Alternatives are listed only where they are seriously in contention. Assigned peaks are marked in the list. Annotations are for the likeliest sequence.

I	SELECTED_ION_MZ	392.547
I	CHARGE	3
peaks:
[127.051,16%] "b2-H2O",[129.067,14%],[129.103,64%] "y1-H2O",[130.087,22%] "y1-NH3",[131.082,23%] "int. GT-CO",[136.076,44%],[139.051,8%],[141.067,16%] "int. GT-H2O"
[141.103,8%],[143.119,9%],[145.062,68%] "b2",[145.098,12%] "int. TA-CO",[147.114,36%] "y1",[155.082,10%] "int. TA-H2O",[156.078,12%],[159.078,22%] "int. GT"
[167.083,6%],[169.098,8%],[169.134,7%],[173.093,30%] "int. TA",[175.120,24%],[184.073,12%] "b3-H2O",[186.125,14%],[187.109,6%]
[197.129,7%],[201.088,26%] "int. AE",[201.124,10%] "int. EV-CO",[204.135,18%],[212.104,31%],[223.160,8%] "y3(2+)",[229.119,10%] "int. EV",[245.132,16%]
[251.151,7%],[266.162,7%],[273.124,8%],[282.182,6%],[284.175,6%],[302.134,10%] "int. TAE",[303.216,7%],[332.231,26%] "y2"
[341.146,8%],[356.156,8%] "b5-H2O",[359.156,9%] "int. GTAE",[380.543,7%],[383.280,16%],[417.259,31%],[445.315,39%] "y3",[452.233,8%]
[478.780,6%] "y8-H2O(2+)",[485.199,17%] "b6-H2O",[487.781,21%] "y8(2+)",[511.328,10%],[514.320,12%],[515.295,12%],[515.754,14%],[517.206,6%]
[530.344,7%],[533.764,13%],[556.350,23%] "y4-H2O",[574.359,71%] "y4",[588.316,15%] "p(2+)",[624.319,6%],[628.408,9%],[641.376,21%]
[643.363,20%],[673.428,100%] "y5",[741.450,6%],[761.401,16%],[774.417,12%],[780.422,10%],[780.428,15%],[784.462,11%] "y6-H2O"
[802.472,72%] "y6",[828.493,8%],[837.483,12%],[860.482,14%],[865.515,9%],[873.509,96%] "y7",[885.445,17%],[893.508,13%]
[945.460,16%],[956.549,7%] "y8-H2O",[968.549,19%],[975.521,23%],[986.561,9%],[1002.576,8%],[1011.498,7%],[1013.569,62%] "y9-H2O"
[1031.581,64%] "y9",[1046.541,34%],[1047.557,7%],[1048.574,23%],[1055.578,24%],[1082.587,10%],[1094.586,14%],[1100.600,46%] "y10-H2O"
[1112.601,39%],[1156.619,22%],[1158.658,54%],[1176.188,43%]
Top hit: GSGTAEVELK(cam)K, leaning, 75%
Measured neutral mass: 1174.619 Da

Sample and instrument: Species sampled: Homo sapiens. Proteolysis was carried out with trypsin. Instrument: Orbitrap Exploris 480. These are deconvoluted peaks, so an ion of higher charge, the precursor included, can appear at its 1+ m/z.